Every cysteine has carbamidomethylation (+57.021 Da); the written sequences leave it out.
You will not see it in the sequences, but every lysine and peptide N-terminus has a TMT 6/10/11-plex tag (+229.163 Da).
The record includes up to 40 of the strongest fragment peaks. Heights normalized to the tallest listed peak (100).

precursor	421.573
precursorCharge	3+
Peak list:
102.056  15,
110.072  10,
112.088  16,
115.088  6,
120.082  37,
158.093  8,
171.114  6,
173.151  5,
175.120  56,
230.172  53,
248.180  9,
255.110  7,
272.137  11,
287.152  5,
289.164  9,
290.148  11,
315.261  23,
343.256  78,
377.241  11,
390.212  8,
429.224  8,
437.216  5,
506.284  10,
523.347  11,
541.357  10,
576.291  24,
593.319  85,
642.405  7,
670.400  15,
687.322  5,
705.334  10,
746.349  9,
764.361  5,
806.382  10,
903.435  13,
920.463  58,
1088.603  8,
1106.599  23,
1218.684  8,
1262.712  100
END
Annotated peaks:
- y1, 175.120
- y2, 290.148
- y4, 593.319
- y7, 920.463
- b1, 343.256
- b3, 541.357
- b4, 670.400
- b7, 1088.603
- y1-NH3, 158.093
- y2-H2O, 272.137
- y3-NH3, 429.224
- y4-NH3, 576.291
- y5-NH3, 705.334
- y6-NH3, 806.382
- y7-NH3, 903.435
- b3-H2O, 523.347
- a1, 315.261
- a4, 642.405
- precursor, 1262.712
- PTEFRD internal, 746.349
- imm(E), 102.056
- imm(R-NH3), 112.088
- imm(F), 120.082
- tag ion, 230.172
Likeliest peptide: LPTEFRDR 99%
PTMs: only the fixed ones | Chemical formula: C53[13C]4H92N15[15N]O16 | Calculated mass: 1261.6982 Da | Explained intensity: 84% | Backbone bonds with an ion: 5 of 7 | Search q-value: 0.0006 | Protein: Hypothetical membrane associated protein (H16_A0407, Q0KEL4) | Protein positions: 61-68 | Taxon: Cupriavidus necator | Neutral mass: 1261.697 Da | Residues whose order the peaks leave open: P2-T3, F5-R6

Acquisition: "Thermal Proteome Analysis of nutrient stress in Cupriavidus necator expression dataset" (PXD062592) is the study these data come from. The sample was taken from Cupriavidus necator H16. Sample conditions: strain: H16; material: cells. Peptides were produced with trypsin as the protease. Instrument of acquisition: Q Exactive. Fragment m/z values are singly charged equivalents where a charge could be assigned, and as recorded otherwise.